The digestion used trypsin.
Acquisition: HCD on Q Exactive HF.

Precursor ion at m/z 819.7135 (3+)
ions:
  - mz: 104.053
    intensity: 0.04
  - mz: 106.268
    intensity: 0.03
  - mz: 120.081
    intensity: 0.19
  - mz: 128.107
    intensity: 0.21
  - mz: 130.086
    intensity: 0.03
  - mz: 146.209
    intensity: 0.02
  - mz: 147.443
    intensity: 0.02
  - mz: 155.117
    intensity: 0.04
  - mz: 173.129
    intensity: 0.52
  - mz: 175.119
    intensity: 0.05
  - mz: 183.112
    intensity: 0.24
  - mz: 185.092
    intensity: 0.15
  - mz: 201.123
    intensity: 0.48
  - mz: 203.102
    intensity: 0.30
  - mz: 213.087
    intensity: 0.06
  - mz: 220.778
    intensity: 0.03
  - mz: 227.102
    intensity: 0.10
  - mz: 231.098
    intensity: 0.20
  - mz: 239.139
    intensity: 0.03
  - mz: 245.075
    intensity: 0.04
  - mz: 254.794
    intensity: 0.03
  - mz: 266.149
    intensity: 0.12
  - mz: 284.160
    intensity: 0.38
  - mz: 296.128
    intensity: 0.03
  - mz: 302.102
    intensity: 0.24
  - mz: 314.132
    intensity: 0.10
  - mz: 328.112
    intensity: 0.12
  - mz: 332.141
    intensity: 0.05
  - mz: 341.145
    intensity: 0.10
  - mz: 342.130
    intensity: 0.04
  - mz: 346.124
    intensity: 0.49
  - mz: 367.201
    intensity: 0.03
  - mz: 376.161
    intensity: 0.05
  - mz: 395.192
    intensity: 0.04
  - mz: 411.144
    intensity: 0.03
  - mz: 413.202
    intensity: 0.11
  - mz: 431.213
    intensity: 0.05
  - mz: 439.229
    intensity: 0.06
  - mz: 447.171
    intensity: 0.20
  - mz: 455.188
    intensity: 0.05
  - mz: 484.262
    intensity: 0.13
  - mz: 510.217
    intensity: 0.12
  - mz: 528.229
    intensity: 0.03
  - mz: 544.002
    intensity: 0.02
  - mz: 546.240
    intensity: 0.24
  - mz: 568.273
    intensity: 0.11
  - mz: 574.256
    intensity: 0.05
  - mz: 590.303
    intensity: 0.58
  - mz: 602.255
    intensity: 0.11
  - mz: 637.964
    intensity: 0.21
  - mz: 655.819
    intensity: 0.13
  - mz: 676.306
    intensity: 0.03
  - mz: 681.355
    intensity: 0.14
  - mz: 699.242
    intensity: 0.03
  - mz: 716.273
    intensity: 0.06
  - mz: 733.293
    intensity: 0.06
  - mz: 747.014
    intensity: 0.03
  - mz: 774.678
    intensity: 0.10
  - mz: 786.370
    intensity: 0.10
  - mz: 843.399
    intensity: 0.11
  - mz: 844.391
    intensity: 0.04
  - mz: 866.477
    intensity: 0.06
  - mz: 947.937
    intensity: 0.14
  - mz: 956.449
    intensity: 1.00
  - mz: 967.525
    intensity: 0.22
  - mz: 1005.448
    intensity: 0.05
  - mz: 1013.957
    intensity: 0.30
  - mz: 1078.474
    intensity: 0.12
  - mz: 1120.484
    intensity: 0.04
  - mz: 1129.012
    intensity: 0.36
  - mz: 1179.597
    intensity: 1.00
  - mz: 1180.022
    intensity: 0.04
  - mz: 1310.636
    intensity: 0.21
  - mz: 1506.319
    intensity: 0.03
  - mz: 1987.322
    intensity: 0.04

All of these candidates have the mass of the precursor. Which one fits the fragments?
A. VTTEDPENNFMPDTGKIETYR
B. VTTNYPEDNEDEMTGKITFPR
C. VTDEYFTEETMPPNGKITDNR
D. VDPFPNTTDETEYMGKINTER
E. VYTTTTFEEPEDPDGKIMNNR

A: VTTEDPENNFMPDTGKIETYR.

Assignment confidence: 99%
Interpreted peaks: 175.119 (y1), 439.229 (y3), 568.273 (y4), 681.355 (y5), 866.477 (y7), 967.525 (y8), 484.262 (y8^2), 1179.597 (y10), 590.303 (y10^2), 1310.636 (y11), 655.819 (y11^2), 786.370 (y13^2), 843.399 (y14^2), 956.449 (y16^2), 1013.957 (y17^2), 1078.474 (y18^2), 1129.012 (y19^2), 201.123 (b2), 431.213 (b4), 546.240 (b5), 947.937 (y16-NH3^2), 1005.448 (y17-NH3^2), 1120.484 (y19-NH3^2), 183.112 (b2-H2O), 284.160 (b3-H2O), 413.202 (b4-H2O), 528.229 (b5-H2O), 173.129 (a2), 185.092 (internal DP-CO), 203.102 (internal TT), 213.087 (internal DP), 227.102 (internal PE), 231.098 (internal TE), 245.075 (internal ED), 314.132 (internal PDT), 328.112 (internal TED-H2O), 341.145 (internal PEN), 342.130 (internal EDP), 346.124 (internal TED), 376.161 (internal NNF), 447.171 (internal TTED), 455.188 (internal PENN), 602.255 (internal PENNF), 733.293 (internal PENNFM), 104.053 (M immonium), 120.081 (F immonium)